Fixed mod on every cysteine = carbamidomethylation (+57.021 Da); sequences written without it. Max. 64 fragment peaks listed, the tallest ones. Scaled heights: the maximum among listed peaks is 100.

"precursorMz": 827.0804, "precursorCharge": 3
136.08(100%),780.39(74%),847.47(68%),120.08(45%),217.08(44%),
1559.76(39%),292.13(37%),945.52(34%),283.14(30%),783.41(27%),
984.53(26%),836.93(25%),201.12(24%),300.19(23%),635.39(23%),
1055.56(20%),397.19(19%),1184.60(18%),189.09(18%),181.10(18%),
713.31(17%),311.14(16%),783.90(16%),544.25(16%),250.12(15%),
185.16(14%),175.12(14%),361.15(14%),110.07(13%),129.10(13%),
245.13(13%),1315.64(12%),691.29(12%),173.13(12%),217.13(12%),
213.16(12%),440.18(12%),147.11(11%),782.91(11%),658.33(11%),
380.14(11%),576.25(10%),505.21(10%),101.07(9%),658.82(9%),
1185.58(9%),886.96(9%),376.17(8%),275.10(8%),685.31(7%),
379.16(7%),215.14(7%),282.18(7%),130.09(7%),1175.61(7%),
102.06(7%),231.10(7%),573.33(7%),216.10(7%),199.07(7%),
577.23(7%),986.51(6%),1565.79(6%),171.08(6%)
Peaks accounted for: immonium Q 101.07, immonium E 102.06, immonium H 110.07, immonium F 120.08, immonium Y 136.08, internal-SI-CO 173.13, y_1 175.12, internal-IV-CO 185.16, a_2 189.09, b_2-H2O 199.07, internal-SI 201.12, internal-IV 213.16, internal-QS 216.10, b_2 217.08, internal-PF-CO 217.13, internal-PF 245.13, internal-SIV-H2O 282.18, internal-YQ 292.13, internal-SIV 300.19, internal-YQS-H2O 361.15, internal-PFM 376.17, internal-YQS 379.16, b_3 380.14, internal-PFME 505.21, internal-PFMEA 576.25, y_5 635.39, y_11^2+ 658.33, b_6-NH3 691.29, internal-PFMEAH 713.31, y_13^2+ 780.39, y_14^2+ 836.93, y_7 847.47, y_8 984.53, y_17^2+ 986.51, y_9 1055.56, y_10 1184.60, y_11 1315.64, y_13 1559.76
Leading candidate: SEYQSIVLPFMEAHPDLFSLR
Confidence: 99%
Molecular formula: C114H171N27O33S
Theoretical neutral mass: 2478.2253 Da
Error: -2.4 ppm
Matched intensity: 71%
Cleavages seen: 12 of 20
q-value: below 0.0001
Protein match: N-lysine methyltransferase SETD6 (SETD6, Q8TBK2)
Organism: Homo sapiens

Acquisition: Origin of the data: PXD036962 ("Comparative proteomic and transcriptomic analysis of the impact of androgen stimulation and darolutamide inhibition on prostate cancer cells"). Biological source: Homo sapiens. Recorded for this sample: strain: VCaP; material: prostate cancer cell line. Proteins were digested with trypsin. MS2 spectra: HCD, acquired on Q Exactive Plus.